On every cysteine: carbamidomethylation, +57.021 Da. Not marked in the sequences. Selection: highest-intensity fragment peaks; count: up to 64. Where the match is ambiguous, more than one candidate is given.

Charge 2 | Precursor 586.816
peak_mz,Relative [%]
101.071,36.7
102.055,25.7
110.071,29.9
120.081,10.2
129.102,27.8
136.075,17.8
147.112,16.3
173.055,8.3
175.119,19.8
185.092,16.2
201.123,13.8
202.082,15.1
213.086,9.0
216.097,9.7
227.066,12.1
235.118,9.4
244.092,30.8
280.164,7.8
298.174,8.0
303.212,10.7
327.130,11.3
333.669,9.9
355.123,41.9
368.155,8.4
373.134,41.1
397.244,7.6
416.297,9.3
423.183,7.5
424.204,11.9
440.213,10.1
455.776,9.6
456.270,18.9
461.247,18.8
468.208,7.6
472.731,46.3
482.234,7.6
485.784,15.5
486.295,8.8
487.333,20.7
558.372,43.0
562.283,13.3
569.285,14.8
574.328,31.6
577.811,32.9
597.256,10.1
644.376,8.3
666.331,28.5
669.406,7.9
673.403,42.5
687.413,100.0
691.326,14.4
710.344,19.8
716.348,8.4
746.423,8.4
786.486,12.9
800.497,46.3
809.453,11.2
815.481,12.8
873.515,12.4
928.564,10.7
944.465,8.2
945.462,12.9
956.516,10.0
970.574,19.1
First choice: AGEDLEALARK - 98%
Elemental formula: C49H85N15O18; Explained intensity: 39%; Bond coverage: 6 of 10; Protein match: Neutral trehalase (BA011_24945, A0A1B1CH16); Location: 239-249; Neutral mass: 1171.617 Da; Residues the ladder does not order: A1-D4, L8-A9
Peaks accounted for: 101.071: a2, 102.055: imm. E, 129.102: y1-H2O, 147.112: y1, 303.212: y2, 355.123: b4-H2O, 373.134: b4, 468.208: b5-H2O, 487.333: y4, 558.372: y5, 577.811: prec-H2O²⁺, 597.256: b6-H2O, 669.406: y6-H2O, 687.413: y6, 800.497: y7
Another precursor seems to contribute: SNPSIVIASAGR, 2+, precursor 586.33. Ions: 175.119: y1, 202.082: b2, 461.247: y5, 574.328: y6, 786.486: y8, 873.515: y9

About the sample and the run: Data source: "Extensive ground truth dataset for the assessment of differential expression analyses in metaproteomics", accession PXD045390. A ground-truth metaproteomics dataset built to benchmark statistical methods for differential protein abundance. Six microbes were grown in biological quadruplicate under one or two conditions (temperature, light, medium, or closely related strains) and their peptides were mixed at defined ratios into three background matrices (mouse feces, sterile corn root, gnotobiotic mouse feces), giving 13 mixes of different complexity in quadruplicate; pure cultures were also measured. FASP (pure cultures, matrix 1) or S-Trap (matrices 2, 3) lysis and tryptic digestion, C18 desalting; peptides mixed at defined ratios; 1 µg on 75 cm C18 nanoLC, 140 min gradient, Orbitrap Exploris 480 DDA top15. The protease here was trypsin. Peptides were fragmented with HCD and the spectra were recorded on Orbitrap Exploris 480.